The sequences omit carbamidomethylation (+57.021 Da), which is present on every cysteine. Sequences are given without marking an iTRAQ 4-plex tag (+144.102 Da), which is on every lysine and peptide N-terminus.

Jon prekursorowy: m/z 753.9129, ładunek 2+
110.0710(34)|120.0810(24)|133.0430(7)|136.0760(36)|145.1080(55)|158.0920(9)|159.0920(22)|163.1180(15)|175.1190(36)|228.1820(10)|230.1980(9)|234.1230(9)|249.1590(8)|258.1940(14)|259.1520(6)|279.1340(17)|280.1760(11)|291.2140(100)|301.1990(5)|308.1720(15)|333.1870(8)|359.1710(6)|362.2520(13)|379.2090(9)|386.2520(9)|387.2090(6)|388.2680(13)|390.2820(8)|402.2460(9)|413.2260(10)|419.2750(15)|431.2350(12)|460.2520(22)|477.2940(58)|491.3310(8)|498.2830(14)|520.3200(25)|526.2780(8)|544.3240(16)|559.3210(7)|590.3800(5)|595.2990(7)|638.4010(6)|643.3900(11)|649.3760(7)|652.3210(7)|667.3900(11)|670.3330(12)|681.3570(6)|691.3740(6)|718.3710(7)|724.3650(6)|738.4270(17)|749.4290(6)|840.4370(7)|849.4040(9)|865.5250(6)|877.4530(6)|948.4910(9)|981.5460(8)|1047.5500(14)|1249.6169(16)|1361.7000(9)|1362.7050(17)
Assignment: YAFSGVAFTGAK
P(correct): 99%
Modifications: only the fixed ones
Error: -0.6 ppm
Explained intensity: 44%
Backbone bonds with an ion: 10 of 11
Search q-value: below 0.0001
Protein: Thymidylate kinase (Dtymk, P97930)
Taxon: Mus musculus
Observed mass: 1505.811 Da
Peak identities: [(120.0810, "imm(F)"), (136.0760, "imm(Y)"), (145.1080, "cleaved tag"), (280.1760, "a(1)"), (291.2140, "y(1)"), (308.1720, "b(1)"), (362.2520, "y(2)"), (379.2090, "b(2)"), (402.2460, "y(3)-NH3"), (419.2750, "y(3)"), (498.2830, "a(3)"), (520.3200, "y(4)"), (526.2780, "b(3)"), (595.2990, "b(4)-H2O"), (649.3760, "y(5)-H2O"), (652.3210, "b(5)-H2O"), (667.3900, "y(5)"), (670.3330, "b(5)"), (738.4270, "y(6)"), (840.4370, "b(7)"), (981.5460, "y(9)")]

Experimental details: In terms of species, the sample is from Mus musculus. Conditions of this sample: material: sperm; itraq mix: Cmtm4 knockout and wild type. Proteins were subjected to digestion with trypsin. MS instrument: Q Exactive.